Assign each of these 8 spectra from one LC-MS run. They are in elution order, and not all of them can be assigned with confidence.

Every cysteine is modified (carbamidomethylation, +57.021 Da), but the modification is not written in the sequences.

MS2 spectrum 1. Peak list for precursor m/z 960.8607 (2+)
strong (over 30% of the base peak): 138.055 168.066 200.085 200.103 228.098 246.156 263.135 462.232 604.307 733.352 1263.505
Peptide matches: {"SSAQADSGSS(+79.97)DDEAASEAR": 0.45, "SSAQADSGS(+79.97)SDDEAASEAR": 0.25, "SSAQADS(+79.97)GSSDDEAASEAR": 0.20}
The doubt is over which residue is modified.
Labelled peaks (best match):
200.103 → int. AQ
228.098 → b3-H2O
246.156 → y2
462.232 → y4
604.307 → y6
733.352 → y7
1263.505 → y13-H3PO4

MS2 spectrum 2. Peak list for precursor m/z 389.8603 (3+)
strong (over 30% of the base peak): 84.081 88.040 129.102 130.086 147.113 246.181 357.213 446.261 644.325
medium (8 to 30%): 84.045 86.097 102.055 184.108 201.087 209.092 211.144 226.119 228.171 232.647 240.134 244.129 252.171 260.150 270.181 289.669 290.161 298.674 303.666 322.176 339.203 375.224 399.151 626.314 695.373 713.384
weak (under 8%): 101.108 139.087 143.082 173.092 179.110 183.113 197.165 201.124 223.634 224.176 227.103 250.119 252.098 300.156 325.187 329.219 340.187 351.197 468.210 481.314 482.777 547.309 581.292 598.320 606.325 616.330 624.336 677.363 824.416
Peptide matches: {"DKLPS(+79.97)TAEVK": 0.98}
Modifications: phosphorylation on S5
Mass error: +0.6 ppm
Labelled peaks:
84.045 → E-H2O immonium
84.081 → K-NH3 immonium
86.097 → L/I immonium
88.040 → a1
101.108 → K immonium
102.055 → E immonium
129.102 → y1-H2O
130.086 → y1-NH3
147.113 → y1
173.092 → int. TA
179.110 → b3++
201.087 → int. AE
211.144 → int. LP
223.634 → y4++
226.119 → b2-H2O
227.103 → b2-NH3
228.171 → y2-H2O
244.129 → b2
246.181 → y2
300.156 → int. AEV
329.219 → a3
339.203 → b3-H2O
340.187 → b3-NH3
357.213 → b3
375.224 → y3
446.261 → y4
547.309 → y5
616.330 → y6-H3PO4
624.336 → b6-H3PO4
695.373 → b7-H3PO4
713.384 → y7-H3PO4
824.416 → b8-H3PO4

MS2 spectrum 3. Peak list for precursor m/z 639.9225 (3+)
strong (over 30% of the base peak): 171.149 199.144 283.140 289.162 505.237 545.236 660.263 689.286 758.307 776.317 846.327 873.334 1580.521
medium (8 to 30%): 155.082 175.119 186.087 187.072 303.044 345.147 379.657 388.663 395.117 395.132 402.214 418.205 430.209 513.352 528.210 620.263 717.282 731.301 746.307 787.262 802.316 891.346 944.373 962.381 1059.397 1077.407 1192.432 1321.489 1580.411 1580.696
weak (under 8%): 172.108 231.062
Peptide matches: {"VVPGQFDDADSS(+79.97)DSENR": 0.99}
Modifications: phosphorylation on S12
Mass error: +1.6 ppm
Labelled peaks:
155.082 → int. PG
171.149 → a2
175.119 → y1
186.087 → int. GQ
187.072 → int. DA
199.144 → b2
231.062 → int. DD
283.140 → int. PGQ
289.162 → y2
345.147 → y6-H3PO4++
388.663 → y7-H3PO4++
418.205 → y3
430.209 → int. PGQF
505.237 → y4
545.236 → int. PGQFD
620.263 → y5
660.263 → int. PGQFDD
689.286 → y6-H3PO4
776.317 → y7-H3PO4
787.262 → y6
891.346 → y8-H3PO4
962.381 → y9-H3PO4
1077.407 → y10-H3PO4
1192.432 → y11-H3PO4

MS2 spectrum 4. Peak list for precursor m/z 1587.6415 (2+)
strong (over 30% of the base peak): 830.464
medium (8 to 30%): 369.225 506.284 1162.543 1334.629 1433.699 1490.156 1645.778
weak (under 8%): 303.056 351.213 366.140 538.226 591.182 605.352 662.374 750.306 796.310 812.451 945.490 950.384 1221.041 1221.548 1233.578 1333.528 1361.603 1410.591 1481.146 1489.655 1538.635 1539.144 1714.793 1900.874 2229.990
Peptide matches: {"AGEPNS(+79.97)PDAEEANS(+79.97)PDVTAGCDPAGVHPPR": 0.90}
Modifications: phosphorylation on S6 and phosphorylation on S14
Mass error: +7.9 ppm
Labelled peaks:
351.213 → y3-H2O
369.225 → y3
506.284 → y4
538.226 → b6-H3PO4
591.182 → int. PNS(+79.97)PD
605.352 → y5
662.374 → y6
750.306 → b8-H3PO4
830.464 → y8
945.490 → y9
950.384 → b10-H3PO4
1162.543 → y11
1221.041 → y24-H3PO4++
1221.548 → y24-H3PO4++ iso1
1233.578 → y12
1334.629 → y13
1433.699 → y14
1538.635 → precursor-H3PO4++
1539.144 → precursor-H3PO4++ iso1
1645.778 → y16
1714.793 → y17-H3PO4

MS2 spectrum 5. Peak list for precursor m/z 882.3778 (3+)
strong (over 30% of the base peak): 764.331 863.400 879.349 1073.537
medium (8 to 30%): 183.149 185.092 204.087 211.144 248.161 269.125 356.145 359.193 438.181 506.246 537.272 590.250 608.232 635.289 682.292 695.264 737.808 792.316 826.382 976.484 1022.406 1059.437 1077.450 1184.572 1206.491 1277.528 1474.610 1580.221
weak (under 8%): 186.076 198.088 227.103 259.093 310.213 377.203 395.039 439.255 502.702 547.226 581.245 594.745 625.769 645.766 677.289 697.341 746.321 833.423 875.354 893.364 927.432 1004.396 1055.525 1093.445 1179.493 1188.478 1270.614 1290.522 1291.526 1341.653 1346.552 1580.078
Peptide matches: {"(+42.01)-AAPEEHDSPTEAS(+79.97)QPIVEEEETK": 0.99}
Modifications: acetylation on the N-terminus and phosphorylation on S13
Mass error: +1.9 ppm
Labelled peaks:
183.149 → int. PI-CO
185.092 → b2
211.144 → int. PI
227.103 → int. PE
248.161 → y2
259.093 → int. EE
310.213 → int. PIV
356.145 → int. PEE
359.193 → y3-H2O
377.203 → y3
439.255 → int. PIVE
506.246 → y4
537.272 → y9++
594.745 → b11-H2O++
608.232 → int. PEEHD
635.289 → y5
677.289 → b6
695.264 → int. PEEHDS
697.341 → int. PIVEEE
737.808 → b14-H3PO4++
746.321 → y6-H2O
764.331 → y6
792.316 → b7
863.400 → y7
879.349 → b8
976.484 → y8
1055.525 → y9-H2O
1059.437 → b10-H2O
1073.537 → y9
1077.450 → b10
1184.572 → y10-NH3
1188.478 → b11-H2O
1206.491 → b11
1270.614 → y11-H3PO4
1277.528 → b12
1341.653 → y12-H3PO4
1346.552 → b13-H3PO4
1474.610 → b14-H3PO4

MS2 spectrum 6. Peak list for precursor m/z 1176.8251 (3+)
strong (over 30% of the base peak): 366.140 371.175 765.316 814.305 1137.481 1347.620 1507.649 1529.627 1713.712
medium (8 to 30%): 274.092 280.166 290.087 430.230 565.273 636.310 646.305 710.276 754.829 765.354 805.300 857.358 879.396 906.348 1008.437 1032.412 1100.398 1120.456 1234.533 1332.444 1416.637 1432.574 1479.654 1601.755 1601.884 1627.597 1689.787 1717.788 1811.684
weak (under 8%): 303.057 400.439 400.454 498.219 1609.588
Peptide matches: {"AGADIHAENEEPLCPLPSPPTSDSDS(+79.97)DSEGPEK": 0.50, "AGADIHAENEEPLCPLPSPPTSDS(+79.97)DSDSEGPEK": 0.40}
The doubt is over which residue is modified.
Labelled peaks (best match):
371.175 → int. PLC
430.230 → y4
498.219 → int. PPTSD
565.273 → b6
636.310 → b7
646.305 → y6
765.316 → y15-H3PO4++
765.354 → b8
805.300 → y15-H2O++
814.305 → y15++
857.358 → y17-H3PO4++
879.396 → b9
906.348 → y17++
1008.437 → b10
1032.412 → y10-H3PO4
1120.456 → b11-NH3
1137.481 → b11
1234.533 → b12
1332.444 → y12
1347.620 → b13
1432.574 → y14-H3PO4
1479.654 → a14
1507.649 → b14
1529.627 → y15-H3PO4
1609.588 → y15-H2O
1627.597 → y15
1689.787 → a16
1713.712 → y17-H3PO4
1717.788 → b16
1811.684 → y17

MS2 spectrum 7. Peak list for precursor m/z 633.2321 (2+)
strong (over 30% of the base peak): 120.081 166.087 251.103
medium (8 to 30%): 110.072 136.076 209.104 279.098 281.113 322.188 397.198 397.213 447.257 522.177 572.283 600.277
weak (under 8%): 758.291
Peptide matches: {"DYLAHSS(+79.97)MDF": 0.45, "DYLAHS(+79.97)SMDF": 0.45}
The doubt is over which residue is modified.
Labelled peaks (best match):
110.072 → H immonium
120.081 → F immonium
136.076 → Y immonium
166.087 → y1
209.104 → int. AH
251.103 → a2
279.098 → b2
281.113 → y2
322.188 → int. LAH
572.283 → a5
600.277 → b5

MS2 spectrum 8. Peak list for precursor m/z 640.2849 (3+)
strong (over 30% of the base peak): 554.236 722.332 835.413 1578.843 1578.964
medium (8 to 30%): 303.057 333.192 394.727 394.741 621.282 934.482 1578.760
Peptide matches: {"DSLSS(+79.97)PGNFVLTCQWK": 0.60, "DSLS(+79.97)SPGNFVLTCQWK": 0.15, "DS(+79.97)LSSPGNFVLTCQWK": 0.10}
The doubt is over which residue is modified.
Labelled peaks (best match):
333.192 → y2
621.282 → y4
722.332 → y5
835.413 → y6
934.482 → y7

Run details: organism=Homo sapiens. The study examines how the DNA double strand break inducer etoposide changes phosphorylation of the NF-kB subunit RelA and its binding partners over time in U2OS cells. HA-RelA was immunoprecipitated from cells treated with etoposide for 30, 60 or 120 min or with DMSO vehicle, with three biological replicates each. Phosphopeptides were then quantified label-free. HA-RelA U2OS lysates; anti-HA magnetic bead IP, RapiGest elution, trypsin digestion, TiO2 phosphopeptide enrichment; nanoLC C18 80 min gradient on Q Exactive HF, DDA top 10. Recorded for this sample: strain: U2OS; material: cells; genotype: stable HA-RelA expression; treatment: etoposide; dose: 50 µM; time: 60 min; medium: DMEM with 10% FBS; extract: anti-HA RelA immunoprecipitation, TiO2 phosphopeptide enrichment. The protease here was trypsin. These are HCD spectra acquired on Q Exactive HF.